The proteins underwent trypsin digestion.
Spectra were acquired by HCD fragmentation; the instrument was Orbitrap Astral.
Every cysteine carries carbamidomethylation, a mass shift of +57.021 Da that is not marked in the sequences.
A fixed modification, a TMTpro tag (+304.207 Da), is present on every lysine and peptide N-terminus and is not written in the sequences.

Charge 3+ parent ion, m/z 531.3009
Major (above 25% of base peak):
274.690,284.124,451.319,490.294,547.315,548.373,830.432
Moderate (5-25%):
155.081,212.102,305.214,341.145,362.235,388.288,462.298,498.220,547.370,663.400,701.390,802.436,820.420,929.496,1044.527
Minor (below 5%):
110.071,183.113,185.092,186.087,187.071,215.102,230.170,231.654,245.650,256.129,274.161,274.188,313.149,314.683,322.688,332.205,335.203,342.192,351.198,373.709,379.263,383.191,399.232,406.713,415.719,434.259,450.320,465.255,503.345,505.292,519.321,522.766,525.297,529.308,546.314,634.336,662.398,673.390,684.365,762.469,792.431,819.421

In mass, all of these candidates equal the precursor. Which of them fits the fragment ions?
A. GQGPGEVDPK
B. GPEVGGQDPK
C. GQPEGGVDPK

It is A, GQGPGEVDPK. Tally of matched b and y ions: 13 for A, 8 for B and 11 for C.

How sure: 99%
Peak annotations:
int GP	155.08
int QG	186.09
int GE	187.07
int GPG	212.10
int VD	215.10
y2++	274.69
int PGE	284.12
tag ion	305.21
y3++	332.21
int GPGE	341.15
b1+	362.24
int PGEV	383.19
y1+	451.32
a2+	462.30
b2+	490.29
int PGEVD	498.22
a3+	519.32
precursor-H2O+++	525.30
b3-H2O+	529.31
b3+	547.32
y2+	548.37
y3+	663.40
a5+	673.39
b5-NH3+	684.37
b5+	701.39
y4+	762.47
a6+	802.44
b6+	830.43
b7+	929.50
b8+	1044.53